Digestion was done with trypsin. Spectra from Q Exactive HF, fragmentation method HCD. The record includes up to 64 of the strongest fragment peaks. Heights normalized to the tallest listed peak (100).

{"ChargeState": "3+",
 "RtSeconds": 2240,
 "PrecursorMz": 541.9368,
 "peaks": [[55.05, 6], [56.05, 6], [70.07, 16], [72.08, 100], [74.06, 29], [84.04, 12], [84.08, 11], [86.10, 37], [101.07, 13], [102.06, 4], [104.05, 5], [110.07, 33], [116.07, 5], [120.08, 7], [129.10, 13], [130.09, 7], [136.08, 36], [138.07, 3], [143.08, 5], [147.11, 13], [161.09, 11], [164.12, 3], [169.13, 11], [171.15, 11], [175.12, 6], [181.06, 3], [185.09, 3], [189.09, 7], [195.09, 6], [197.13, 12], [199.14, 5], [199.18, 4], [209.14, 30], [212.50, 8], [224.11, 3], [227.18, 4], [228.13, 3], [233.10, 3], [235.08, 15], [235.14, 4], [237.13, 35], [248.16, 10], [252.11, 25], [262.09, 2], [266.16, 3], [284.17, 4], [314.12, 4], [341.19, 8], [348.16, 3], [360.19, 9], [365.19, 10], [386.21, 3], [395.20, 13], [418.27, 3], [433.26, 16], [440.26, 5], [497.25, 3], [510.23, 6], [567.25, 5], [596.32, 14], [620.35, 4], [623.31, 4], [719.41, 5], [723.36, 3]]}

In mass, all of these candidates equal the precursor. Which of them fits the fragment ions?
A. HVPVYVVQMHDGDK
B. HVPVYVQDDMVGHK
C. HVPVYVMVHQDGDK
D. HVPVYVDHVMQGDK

HVPVYVQDDMVGHK, choice B. Count of matched b and y ions: 5 for A, 8 for B, 5 for C and 6 for D.

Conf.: 99%
Annotation:
72.08  Imm-V
136.08  Imm-Y
237.13  b2
110.07  Imm-H
209.14  a2
74.06  y1++
433.26  b4
70.07  Imm-P
596.32  b5
129.10  y1-H2O
101.07  Imm-Q
147.11  y1
84.04  Imm-Q-NH3
197.13  VP internal
84.08  Imm-K-NH3
169.13  VP-CO internal
360.19  PVY internal
341.19  y3
130.09  y1-NH3
195.09  GH internal
104.05  Imm-M
440.26  y4
284.17  y2
228.13  VQ internal
266.16  y2-H2O